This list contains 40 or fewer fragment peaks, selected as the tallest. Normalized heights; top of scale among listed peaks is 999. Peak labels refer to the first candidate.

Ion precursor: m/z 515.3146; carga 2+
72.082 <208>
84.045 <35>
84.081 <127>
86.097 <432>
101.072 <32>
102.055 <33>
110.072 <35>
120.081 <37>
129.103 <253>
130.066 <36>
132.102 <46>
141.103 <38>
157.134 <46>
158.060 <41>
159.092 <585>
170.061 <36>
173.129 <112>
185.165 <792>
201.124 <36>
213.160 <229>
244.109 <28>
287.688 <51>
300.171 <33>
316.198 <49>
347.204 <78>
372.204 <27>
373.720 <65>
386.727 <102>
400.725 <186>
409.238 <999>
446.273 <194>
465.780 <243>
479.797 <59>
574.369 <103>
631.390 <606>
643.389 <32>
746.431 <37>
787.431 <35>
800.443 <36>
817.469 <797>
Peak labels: 409.238 y7^2, 817.469 y7, 185.165 a2, 631.390 y6, 159.092 imm W, 86.097 imm L/I, 465.780 y8^2, 213.160 b2, 72.082 imm V, 446.273 y4, 400.725 y7-NH3^2, 84.081 imm K-NH3, 173.129 VT-CO internal, 574.369 y5, 347.204 y3, 287.688 y5^2, 316.198 y6^2, 201.124 VT internal, 800.443 y7-NH3, 300.171 IW internal, 244.109 WG internal, 372.204 WGK internal
Potential peptides:
- VIWGKVTRA 99%
Formula: C48H80N14O11; Calculated monoisotopic mass: 1028.6131 Da; Precursor mass error: +1.5 ppm; Bond coverage: 6 of 8; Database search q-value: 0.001; Protein: Large ribosomal subunit protein eL33 (RPL35A, P18077); Location: 69-77; Observed mass: 1028.615 Da

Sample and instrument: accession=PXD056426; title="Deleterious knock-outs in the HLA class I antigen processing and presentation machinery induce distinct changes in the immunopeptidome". Organism: Homo sapiens. No protease was added before measurement. Spectra were recorded on Q Exactive HF using HCD fragmentation.